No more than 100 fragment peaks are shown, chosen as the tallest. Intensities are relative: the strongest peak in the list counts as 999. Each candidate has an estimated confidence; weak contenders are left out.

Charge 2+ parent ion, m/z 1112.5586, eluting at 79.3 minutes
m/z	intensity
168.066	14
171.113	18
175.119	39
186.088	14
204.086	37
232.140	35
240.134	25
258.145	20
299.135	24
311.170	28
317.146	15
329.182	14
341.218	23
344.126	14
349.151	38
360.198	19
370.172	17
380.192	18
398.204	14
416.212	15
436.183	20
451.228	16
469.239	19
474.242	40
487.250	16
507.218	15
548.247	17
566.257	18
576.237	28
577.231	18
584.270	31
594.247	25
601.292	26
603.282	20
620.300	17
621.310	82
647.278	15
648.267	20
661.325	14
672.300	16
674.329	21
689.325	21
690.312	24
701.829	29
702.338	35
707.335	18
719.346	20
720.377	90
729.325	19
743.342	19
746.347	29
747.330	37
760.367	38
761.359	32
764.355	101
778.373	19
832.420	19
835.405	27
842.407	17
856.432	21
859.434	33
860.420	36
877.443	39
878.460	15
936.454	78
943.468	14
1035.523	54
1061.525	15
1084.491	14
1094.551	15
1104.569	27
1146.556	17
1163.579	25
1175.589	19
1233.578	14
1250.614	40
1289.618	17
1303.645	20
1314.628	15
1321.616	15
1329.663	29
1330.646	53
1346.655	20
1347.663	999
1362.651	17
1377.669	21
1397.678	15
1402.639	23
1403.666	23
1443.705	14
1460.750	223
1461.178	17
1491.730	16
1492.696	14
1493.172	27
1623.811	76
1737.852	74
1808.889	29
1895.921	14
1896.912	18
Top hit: AVSASANYLPSQVTDVFNQGR
Certainty: high, 99%
Other contenders: n/a
Error: +4.8 ppm | Cleavages seen: 19 of 20 | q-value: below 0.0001 | Order not shown by the fragments: A1-V2
Matched peaks: 1347.663 (y12), 1460.750 (y13), 764.355 (b8), 720.377 (y6), 621.310 (y5), 936.454 (y8), 1623.811 (y14), 1737.852 (y15), 1035.523 (y9), 1330.646 (y12-NH3), 474.242 (y4), 1250.614 (y11), 877.443 (b9), 175.119 (y1), 349.151 (int. ANY), 747.330 (b8-NH3), 860.420 (b9-NH3), 232.140 (y2), 859.434 (b9-H2O), 584.270 (b7-NH3), 1329.663 (y12-H2O), 746.347 (b8-H2O), 1808.889 (y16), 311.170 (b4-H2O), 835.405 (y7), 601.292 (b7), 240.134 (b3-H2O), 1163.579 (y10), 674.329 (y12++), 258.145 (b3), 436.183 (int. SANY), 360.198 (y3), 469.239 (b6-H2O), 171.113 (b2), 1896.912 (y17 isotope), 1146.556 (y10-NH3), 487.250 (b6), 1061.525 (b11), 317.146 (int. SASA), 416.212 (b5), 186.088 (int. AN), 1895.921 (y17), 1233.578 (y11-NH3), 329.182 (b4), 398.204 (b5-H2O)

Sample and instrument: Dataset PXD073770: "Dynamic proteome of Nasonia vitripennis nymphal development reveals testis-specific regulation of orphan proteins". The analysed material came from Nasonia vitripennis. For digestion, trypsin was used. Instrument: Q Exactive HF.